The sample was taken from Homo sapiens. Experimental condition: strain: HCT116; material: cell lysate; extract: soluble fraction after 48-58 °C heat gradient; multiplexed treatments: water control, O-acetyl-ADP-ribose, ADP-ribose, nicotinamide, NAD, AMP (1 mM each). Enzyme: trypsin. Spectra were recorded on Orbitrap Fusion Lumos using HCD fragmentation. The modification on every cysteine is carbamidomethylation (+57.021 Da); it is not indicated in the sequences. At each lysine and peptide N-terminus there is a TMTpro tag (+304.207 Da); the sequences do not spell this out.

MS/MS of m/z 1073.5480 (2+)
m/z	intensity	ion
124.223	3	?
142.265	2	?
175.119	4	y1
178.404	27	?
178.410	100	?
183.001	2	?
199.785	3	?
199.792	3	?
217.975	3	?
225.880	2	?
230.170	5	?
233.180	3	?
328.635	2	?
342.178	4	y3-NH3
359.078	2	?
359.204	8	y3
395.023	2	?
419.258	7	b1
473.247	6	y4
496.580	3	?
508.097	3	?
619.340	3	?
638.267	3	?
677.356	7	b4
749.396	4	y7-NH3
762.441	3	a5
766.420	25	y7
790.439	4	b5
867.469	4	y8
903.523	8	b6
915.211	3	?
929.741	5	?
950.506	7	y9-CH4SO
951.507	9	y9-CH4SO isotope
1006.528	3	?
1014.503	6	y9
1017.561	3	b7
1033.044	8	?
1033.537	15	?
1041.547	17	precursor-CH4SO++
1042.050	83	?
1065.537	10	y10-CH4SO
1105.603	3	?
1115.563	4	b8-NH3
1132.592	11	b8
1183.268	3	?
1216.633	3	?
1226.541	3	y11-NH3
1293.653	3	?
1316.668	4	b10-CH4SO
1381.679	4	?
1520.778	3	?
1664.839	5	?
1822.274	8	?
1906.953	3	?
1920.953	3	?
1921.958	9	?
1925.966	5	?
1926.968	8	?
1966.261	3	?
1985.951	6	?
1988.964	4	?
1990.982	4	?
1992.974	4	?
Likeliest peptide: NSGNLLNDM(+15.99)TPPVNPSR
ID confidence: 0.99
Modifications: oxidation on M9
Molecular formula: C83[13C]7H149N25[15N]2O31S
Monoisotopic mass: 2145.0809 Da
Precursor mass error: +0.3 ppm
Matched intensity: 30%
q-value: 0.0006
Protein match: Calnexin (CANX, P27824)
Location: 258-274
Organism: Homo sapiens
Measured neutral mass: 2145.081 Da